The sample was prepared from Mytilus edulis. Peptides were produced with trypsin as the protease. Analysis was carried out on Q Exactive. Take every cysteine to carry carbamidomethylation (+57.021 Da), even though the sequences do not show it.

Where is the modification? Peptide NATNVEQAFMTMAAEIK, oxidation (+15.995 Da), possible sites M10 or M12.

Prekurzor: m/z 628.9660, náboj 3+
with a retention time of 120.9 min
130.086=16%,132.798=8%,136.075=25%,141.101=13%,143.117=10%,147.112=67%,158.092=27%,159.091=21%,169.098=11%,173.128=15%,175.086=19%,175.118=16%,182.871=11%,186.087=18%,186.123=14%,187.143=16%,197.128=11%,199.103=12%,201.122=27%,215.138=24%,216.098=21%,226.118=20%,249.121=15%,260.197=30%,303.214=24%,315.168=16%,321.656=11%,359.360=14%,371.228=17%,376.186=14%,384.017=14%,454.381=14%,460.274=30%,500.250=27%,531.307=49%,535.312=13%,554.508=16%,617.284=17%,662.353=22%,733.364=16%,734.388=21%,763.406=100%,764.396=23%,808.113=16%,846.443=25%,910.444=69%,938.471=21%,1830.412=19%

The modification is placed on M10, which gives NATNVEQAFM[Oxidation]TMAAEIK. What is seen for y6+ at 662.353 and y7+ at 763.406 fits M10 and does not fit M12.

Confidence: 99%
Ion assignments: 130.09 (y1-NH3+); 147.11 (y1+); 158.09 (a2+); 186.09 (b2+); 216.10 (internal TN); 260.20 (y2+); 315.17 (internal TNV); 371.23 (y3-H2O+); 460.27 (y4+); 500.25 (b5+); 531.31 (y5+); 662.35 (y6+); 763.41 (y7+); 846.44 (y8-CH4SO+); 910.44 (y8+)